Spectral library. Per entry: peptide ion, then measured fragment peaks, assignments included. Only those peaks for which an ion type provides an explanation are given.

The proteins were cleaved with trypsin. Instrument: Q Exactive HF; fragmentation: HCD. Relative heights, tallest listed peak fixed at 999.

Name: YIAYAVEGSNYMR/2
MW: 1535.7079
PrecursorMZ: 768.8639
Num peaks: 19
136.076 871 Imm-Y
175.119 150 y1+
185.129 24 internal IA
207.113 139 internal AY-CO
235.108 219 internal AY
249.160 999 a2+
277.155 562 b2+
306.145 234 internal AYA
348.192 395 b3+
405.213 47 internal AYAV
419.230 81 internal IAYA
469.212 32 y8-H2O++
670.298 28 y5+
727.319 413 y6+
856.362 475 y7+
955.431 374 y8+
1026.467 352 y9+
1189.529 251 y10+
1260.572 375 y11+
Match confidence: confident

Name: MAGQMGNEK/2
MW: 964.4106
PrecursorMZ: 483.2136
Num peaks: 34
101.071 139 Imm-Q
102.055 42 Imm-E
104.053 999 Imm-M
129.066 92 internal AG
129.102 119 y1-H2O+
130.087 67 y1-NH3+
147.113 122 y1+
158.093 16 internal GQ-CO
172.072 21 internal GN
175.090 967 a2+
186.088 107 internal GQ
203.085 367 b2+
244.093 17 internal NE
257.124 83 internal AGQ
258.146 41 y2-H2O+
260.106 84 b3+
276.155 60 y2+
303.112 20 internal MGN
371.138 17 b4-NH3+
373.173 44 y3-NH3+
388.164 12 b4+
390.198 68 y3+
430.193 22 y4-NH3+
432.155 55 internal MGNE
447.221 245 y4+
561.236 15 y5-NH3+
578.261 344 y5+
689.292 55 y6-NH3+
706.319 19 y6+
745.330 17 y7-H2O+
746.314 64 y7-NH3+
763.341 540 y7+
817.351 20 y8-NH3+
834.378 369 y8+
Match confidence: confident

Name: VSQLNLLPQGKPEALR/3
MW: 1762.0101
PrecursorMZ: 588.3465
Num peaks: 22
101.071 763 Imm-Q
159.113 220 a2+
169.097 73 b2-H2O+
175.120 129 y1+
187.108 139 b2+
283.141 126 internal PQG
297.156 176 b3-H2O+
315.166 117 b3+
329.183 102 internal SQL
341.219 361 internal LNL
359.240 66 y3+
411.234 97 internal PQGK
443.222 26 internal SQLN
469.275 26 internal QLNL
498.286 354 y9++
554.825 82 y10++
585.336 445 y5+
724.933 25 y13++
770.454 217 y7+
898.511 37 y8+
995.564 999 y9+
1108.648 66 y10+
Match confidence: confident

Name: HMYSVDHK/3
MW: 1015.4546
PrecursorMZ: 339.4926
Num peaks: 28
104.053 45 Imm-M
110.072 999 Imm-H
129.102 150 y1-H2O+
130.087 80 y1-NH3+
136.076 393 Imm-Y
147.113 95 y1+
225.099 88 internal DH-CO
241.112 99 a2+
253.093 458 internal DH
266.161 200 y2-H2O+
269.107 549 b2+
284.172 301 y2+
352.161 41 internal VDH
364.133 10 internal MYS-H2O
367.154 28 b6++
381.188 118 y3-H2O+
382.143 13 internal MYS
399.199 201 y3+
414.160 345 b3-H2O+
432.170 144 b3+
439.194 17 internal SVDH
480.256 11 y4-H2O+
491.206 11 a4+
498.266 59 y4+
501.191 207 b4-H2O+
519.202 137 b4+
567.288 11 y5-H2O+
585.299 42 y5+
Match confidence: confident

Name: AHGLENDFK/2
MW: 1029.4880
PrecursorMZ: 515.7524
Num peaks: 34
102.055 16 Imm-E
110.072 384 Imm-H
120.081 430 Imm-F
129.103 409 y1-H2O+
130.086 234 y1-NH3+
143.118 52 internal GL-CO
147.113 444 y1+
171.113 69 internal GL
181.109 337 a2+
195.088 59 internal HG
209.103 999 b2+
230.078 26 internal ND
244.092 19 internal EN
266.125 180 b3+
276.171 78 y2-H2O+
277.154 19 y2-NH3+
294.181 657 y2+
300.156 21 internal GLE
341.109 27 internal END-H2O
351.215 21 a4+
359.119 21 internal END
377.145 14 internal NDF
379.209 25 b4+
409.209 30 y3+
437.214 15 internal HGLE
472.204 17 internal LEND
508.250 29 b5+
523.251 91 y4+
652.295 29 y5+
737.321 126 b7+
765.377 25 y6+
804.387 19 y7-H2O+
805.371 14 y7-NH3+
822.400 478 y7+
Match confidence: confident

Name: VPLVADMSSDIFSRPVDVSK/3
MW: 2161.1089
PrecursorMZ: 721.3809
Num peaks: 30
104.053 307 Imm-M
120.081 853 Imm-F
129.102 651 y1-H2O+
130.087 340 y1-NH3+
147.113 626 y1+
169.134 680 a2+
197.129 999 b2+
216.134 90 y2-H2O+
234.145 454 y2+
282.217 50 a3+
286.140 101 internal VAD
310.213 953 b3+
315.203 81 y3-H2O+
333.214 431 y3+
381.250 74 internal PLVA
381.286 254 a4+
409.280 93 b4+
496.272 49 internal PLVAD
644.363 68 y6+
784.392 84 y14++
841.903 62 y15++
870.464 55 y8-NH3+
877.425 299 y16++
887.492 175 y8+
926.957 225 y17++
983.497 48 y18++
983.998 65 y18++ M+1
1034.558 267 y9+
1147.644 72 y10+
1262.676 56 y11+
Match confidence: confident